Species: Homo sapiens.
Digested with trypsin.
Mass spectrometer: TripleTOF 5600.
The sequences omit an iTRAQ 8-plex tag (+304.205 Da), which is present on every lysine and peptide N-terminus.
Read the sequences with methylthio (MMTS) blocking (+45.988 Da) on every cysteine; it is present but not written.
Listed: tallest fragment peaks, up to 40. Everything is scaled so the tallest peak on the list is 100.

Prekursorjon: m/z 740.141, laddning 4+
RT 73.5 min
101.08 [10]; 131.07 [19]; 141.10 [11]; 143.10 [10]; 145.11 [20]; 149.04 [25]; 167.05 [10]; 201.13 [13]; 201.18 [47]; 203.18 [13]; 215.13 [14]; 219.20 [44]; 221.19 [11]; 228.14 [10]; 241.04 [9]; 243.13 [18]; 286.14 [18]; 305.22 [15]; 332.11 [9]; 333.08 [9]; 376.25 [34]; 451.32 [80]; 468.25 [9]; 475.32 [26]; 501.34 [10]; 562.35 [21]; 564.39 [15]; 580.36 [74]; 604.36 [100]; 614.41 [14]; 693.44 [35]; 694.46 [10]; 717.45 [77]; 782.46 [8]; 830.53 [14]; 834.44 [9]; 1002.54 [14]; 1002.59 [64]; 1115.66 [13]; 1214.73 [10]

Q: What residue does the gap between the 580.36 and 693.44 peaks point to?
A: The gap is 113.08, which matches leucine or isoleucine (L/I), residue mass 113.08.

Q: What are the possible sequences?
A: AVELLGDIVQNCSLEDSQIEK
Probability correct: 99%
Runners-up: none

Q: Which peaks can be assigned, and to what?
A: intact tag at 305.22 | b1 at 376.25 | y1 at 451.32 | b2 at 475.32 | y2-H2O at 562.35 | y2 at 580.36 | b3 at 604.36 | y3 at 693.44 | b4 at 717.45 | b5 at 830.53 | b7 at 1002.59 | b8 at 1115.66 | b9 at 1214.73

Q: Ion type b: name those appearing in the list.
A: b1, b2, b3, b4, b5, b7, b8 and b9.

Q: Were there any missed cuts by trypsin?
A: No, none.

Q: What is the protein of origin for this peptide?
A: Cytochrome b-c1 complex subunit 1, mitochondrial (UQCRC1, P31930), residues 143 to 163.